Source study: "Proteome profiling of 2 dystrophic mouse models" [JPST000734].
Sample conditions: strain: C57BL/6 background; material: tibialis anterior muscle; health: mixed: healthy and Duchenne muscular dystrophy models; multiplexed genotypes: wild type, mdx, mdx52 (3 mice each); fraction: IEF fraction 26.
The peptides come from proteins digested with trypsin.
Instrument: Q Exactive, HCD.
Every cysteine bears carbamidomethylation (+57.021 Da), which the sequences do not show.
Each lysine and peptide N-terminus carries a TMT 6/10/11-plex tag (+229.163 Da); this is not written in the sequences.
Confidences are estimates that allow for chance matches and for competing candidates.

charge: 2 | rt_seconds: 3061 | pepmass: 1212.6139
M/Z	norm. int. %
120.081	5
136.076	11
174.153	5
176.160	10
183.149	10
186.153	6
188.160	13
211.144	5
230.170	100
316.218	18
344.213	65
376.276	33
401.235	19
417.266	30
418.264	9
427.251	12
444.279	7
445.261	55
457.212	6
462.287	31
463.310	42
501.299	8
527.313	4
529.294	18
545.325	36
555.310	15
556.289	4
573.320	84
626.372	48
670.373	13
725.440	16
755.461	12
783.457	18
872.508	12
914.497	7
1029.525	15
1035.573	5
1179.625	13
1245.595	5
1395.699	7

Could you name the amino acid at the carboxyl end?
K = lysine.

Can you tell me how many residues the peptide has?
A total of 17 residues.

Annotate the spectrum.
376.276 y1+ | 463.310 y2+ | 626.372 y3+ | 725.440 y4+ | 872.508 y5+ | 1035.573 y6+ | 1179.625 y8+ | 1395.699 y10+ | 344.213 b1+ | 445.261 b2+ | 573.320 b3+ | 670.373 b4+ | 783.457 b5+ | 914.497 b6+ | 1029.525 b7+ | 1245.595 b9+ | 427.251 b2-H2O+ | 555.310 b3-H2O+ | 556.289 b3-NH3+ | 316.218 a1+ | 417.266 a2+ | 545.325 a3+ | 755.461 a5+ | 183.149 PI-CO internal | 211.144 PI internal | 457.212 PIMD internal | 120.081 imm(F) | 136.076 imm(Y) | 230.170 intact tag

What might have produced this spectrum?
NTQPIMDTDGSYFVYSK
P(correct): 0.99
Other possibilities: -

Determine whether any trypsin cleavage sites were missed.
No site was missed.

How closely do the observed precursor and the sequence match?
Expected m/z 1212.6115; deviation +2.0 ppm.

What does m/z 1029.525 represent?
The annotation at m/z 1029.525 is b7+, which stands for the first 7 residues (NTQPIMD), charge 1+.